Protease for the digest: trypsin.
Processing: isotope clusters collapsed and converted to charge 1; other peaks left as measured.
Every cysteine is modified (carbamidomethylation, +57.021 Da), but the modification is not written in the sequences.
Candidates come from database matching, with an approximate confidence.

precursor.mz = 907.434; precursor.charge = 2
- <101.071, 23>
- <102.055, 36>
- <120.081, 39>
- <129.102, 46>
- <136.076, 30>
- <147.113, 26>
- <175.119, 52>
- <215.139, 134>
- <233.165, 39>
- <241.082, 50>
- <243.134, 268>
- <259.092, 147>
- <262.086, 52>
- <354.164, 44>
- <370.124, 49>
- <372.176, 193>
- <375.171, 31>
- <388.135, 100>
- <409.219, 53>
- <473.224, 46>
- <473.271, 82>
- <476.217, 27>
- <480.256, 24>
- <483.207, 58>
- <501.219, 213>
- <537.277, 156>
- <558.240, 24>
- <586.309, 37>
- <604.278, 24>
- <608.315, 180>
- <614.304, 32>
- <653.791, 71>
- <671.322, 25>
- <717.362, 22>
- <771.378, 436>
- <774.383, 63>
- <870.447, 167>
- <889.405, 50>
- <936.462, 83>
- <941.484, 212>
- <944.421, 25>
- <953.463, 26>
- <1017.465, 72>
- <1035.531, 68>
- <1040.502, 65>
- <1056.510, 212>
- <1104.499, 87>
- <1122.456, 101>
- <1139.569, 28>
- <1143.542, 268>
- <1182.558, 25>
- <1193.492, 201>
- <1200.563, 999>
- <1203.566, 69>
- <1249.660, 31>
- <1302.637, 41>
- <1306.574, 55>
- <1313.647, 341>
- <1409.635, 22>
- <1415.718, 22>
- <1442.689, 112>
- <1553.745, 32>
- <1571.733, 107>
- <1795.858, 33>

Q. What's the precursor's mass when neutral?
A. That works out to 1812.853 Da: (m/z − 1.00728) × 2.

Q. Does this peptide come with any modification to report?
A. No, none.

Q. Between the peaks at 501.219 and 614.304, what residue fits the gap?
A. Between the peaks lies a gap of 113.085, matching leucine or isoleucine (L/I), for which the residue mass is 113.084.

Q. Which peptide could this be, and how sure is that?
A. IEEELGSDAVYAGASFR 0.99

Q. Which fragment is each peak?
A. y1 = 175.119, y3 = 409.219, y4 = 480.256, y5 = 537.277, y6 = 608.315, y7 = 771.378, y8 = 870.447, y9 = 941.484, y10 = 1056.510, y11 = 1143.542, y12 = 1200.563, y13 = 1313.647, y14 = 1442.689, y15 = 1571.733, b2 = 243.134, b3 = 372.176, b4 = 501.219, b5 = 614.304, b6 = 671.322, b9 = 944.421, y12-H2O = 1182.558, b3-H2O = 354.164, b4-H2O = 483.207, a2 = 215.139, a4 = 473.224, a5 = 586.309, int(EE-H2O) = 241.082, int(EE) = 259.092, int(EEE-H2O) = 370.124, int(EEE) = 388.135, Imm-E = 102.055, Imm-F = 120.081, Imm-Y = 136.076

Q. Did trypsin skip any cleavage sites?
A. It has none.